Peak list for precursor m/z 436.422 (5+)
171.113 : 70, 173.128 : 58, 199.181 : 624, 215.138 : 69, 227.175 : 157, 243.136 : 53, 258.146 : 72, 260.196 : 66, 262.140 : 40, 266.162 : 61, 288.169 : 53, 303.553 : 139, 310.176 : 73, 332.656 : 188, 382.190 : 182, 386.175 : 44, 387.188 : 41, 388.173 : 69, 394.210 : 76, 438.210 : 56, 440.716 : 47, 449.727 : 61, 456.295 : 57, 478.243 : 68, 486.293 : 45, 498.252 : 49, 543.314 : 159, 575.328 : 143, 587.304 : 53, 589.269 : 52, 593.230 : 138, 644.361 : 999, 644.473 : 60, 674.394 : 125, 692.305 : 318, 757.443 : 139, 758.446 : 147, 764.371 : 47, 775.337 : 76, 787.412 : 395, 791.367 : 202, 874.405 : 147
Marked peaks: 258.146: int. GVT | 288.169: y4^2 | 310.176: y2 | 387.188: b8-18^2 | 394.210: y6^2 | 449.727: y7-18^2 | 478.243: int. PDHK | 575.328: y4 | 587.304: y10^2 | 593.230: int. PGHEDG | 692.305: b7 | 787.412: y6 | 791.367: b8 | 874.405: b9-18
ID: VPGHEDGVTISGLEPDHKYK
Posterior probability: 0.90
Monoisotopic mass: 2177.0753 Da
Intensity explained: 32%
Backbone bonds with an ion: 6 of 19
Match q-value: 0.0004
Taxon: Homo sapiens
Order not fixed by the main ion series: V1-G7, T9-I10, S11-E14, P15-D16, H17-K18, Y19-K20
Likely co-fragmented peptide: IITGPEIK (2+, m/z 435.77): 227.175: b2 | 260.196: y2 | 486.293: y4 | 543.314: y5 | 644.361: y6 | 757.443: y7

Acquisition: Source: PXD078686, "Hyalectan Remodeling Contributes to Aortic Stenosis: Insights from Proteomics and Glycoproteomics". organism=Homo sapiens. Recorded for this sample: material: aortic valve leaflet; extract: 4 M guanidine hydrochloride extract (core matrisome), deglycosylated. The protease used was trypsin. Spectra were recorded on Q Exactive HF using HCD fragmentation.